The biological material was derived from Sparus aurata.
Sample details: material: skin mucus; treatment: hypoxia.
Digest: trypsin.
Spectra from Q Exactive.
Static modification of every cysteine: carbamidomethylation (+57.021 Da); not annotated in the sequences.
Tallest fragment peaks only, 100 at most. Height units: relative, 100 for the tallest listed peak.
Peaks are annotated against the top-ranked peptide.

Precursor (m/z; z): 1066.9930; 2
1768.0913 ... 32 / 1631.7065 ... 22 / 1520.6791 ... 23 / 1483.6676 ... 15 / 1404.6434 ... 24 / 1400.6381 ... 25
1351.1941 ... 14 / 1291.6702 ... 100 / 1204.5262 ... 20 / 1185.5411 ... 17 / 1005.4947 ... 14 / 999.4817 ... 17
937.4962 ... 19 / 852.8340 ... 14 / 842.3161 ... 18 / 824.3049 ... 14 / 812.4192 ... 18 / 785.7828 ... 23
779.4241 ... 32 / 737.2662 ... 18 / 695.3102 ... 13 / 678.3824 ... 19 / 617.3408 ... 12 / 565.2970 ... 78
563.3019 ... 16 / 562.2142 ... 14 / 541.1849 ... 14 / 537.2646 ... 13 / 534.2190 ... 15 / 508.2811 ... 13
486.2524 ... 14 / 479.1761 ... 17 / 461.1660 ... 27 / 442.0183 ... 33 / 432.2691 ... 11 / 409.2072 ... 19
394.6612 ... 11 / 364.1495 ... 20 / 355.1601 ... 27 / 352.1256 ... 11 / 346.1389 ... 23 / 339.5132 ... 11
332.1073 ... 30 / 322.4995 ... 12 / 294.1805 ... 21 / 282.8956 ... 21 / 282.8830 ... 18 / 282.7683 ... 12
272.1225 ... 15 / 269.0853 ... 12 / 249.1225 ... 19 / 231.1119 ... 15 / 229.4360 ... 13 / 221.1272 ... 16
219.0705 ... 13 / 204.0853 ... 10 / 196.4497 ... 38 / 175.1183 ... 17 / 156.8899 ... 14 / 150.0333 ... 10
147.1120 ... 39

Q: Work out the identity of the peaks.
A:
147.1120,y1 +K
294.1805,y2 +F
409.2072,y3 +D
565.2970,y5 +GV
678.3824,y6 +I
779.4241,y7 +T
937.4962,y9 +SA
249.1225,b2 +FT
364.1495,b3 +D
479.1761,b4 +D
842.3161,b7 +TFD
231.1119,b2-18
346.1389,b3-18
461.1660,b4-18
562.2142,b5-18
824.3049,b7-18
221.1272,a2
272.1225,int. GVD
332.1073,int. TDD
355.1601,int. PEQ

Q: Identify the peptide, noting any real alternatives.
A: FTDDTFDPEQSATIGVDFK - 0.90

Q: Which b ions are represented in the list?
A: b2, b3, b4 and b7.

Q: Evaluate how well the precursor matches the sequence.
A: The error is +6.0 ppm relative to the theoretical m/z of 1066.9866.

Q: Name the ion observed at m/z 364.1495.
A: The peak at m/z 364.1495 comes from b3, that is, the first 3 residues (FTD), charge 1+.